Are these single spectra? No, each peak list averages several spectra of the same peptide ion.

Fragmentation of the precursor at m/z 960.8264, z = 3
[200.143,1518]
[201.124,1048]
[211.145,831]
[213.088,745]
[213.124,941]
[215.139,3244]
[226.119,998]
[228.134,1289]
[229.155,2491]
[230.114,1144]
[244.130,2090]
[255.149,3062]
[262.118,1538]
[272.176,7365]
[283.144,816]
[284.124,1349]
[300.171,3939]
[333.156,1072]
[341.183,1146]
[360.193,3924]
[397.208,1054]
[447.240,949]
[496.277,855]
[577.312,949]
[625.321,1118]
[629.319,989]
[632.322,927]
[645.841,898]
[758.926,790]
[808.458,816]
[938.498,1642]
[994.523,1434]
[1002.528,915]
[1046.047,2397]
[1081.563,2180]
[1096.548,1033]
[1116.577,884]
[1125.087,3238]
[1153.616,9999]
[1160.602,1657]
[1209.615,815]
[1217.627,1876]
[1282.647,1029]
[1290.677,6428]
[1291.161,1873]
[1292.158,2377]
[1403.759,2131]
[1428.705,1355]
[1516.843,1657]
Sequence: WLFNASASQMEVLIHPQSVIHSMVR
Estimated probability: 0.99
Explained intensity: 64%
Backbone bonds with an ion: 14 of 24
Species: Escherichia coli
Assigned peaks:
ion	m/z
internal-PQ	226.119
internal-ASA	230.114
internal-FN	262.118
a2	272.176
b2	300.171
internal-FNA	333.156
b3	447.240
y10^2	577.312
y5	629.319
b5	632.322
y11^2	645.841
y13^2	758.926
y14^2	808.458
y16^2	938.498
y17^2	1002.528
y18^2	1046.047
y19^2	1081.563
y20-NH3^2	1116.577
y20^2	1125.087
y10	1153.616
y21^2	1160.602
y22^2	1217.627
y23-NH3^2	1282.647
y11	1290.677
y23^2	1291.161
y12	1403.759
y13	1516.843

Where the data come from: Derived from Escherichia coli. Fragmentation | HCD.